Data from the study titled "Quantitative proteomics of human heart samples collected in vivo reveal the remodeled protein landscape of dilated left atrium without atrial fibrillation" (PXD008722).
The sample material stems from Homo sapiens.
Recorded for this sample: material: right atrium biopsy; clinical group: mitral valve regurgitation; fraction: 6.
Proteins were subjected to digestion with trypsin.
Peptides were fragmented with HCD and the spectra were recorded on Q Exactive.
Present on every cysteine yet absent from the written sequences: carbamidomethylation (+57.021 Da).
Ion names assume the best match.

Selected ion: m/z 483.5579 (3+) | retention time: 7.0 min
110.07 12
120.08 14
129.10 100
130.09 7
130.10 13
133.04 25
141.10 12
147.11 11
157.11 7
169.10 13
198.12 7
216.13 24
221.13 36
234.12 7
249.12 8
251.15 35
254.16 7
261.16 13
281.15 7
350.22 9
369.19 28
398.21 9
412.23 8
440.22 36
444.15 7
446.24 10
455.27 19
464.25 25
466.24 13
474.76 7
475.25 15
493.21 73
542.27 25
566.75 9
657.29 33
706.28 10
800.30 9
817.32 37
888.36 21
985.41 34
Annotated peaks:
* 147.11 = y1
* 261.16 = y2
* 398.21 = y3
* 542.27 = y5
* 657.29 = y6
* 817.32 = y7
* 888.36 = y8
* 985.41 = y9
* 493.21 = y9^2
* 566.75 = y10^2
* 216.13 = b2
* 464.25 = b4
* 281.15 = b5^2
* 129.10 = y1-H2O
* 130.09 = y1-NH3
* 234.12 = y4-H2O^2
* 800.30 = y7-NH3
* 198.12 = b2-H2O
* 446.24 = b4-H2O
* 141.10 = internal PA-CO
* 169.10 = internal PA
* 221.13 = internal TF-CO
* 249.12 = internal TF
* 444.15 = internal PACD
* 110.07 = immonium H
* 120.08 = immonium F
* 133.04 = immonium C(cam)
What it could be: {"SKTFPACDGSHNK": "high, 99%"}
Modifications: only the fixed ones; Calculated mass: 1447.6514 Da; Error: +0.3 ppm; Intensity explained: 74%; Bond coverage: 10 of 12; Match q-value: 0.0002; Source protein: CDGSH iron-sulfur domain-containing protein 2 (CISD2, Q8N5K1); Residues: 104-116; Species: Homo sapiens; Order taken from the database: S1-K2, G9-S10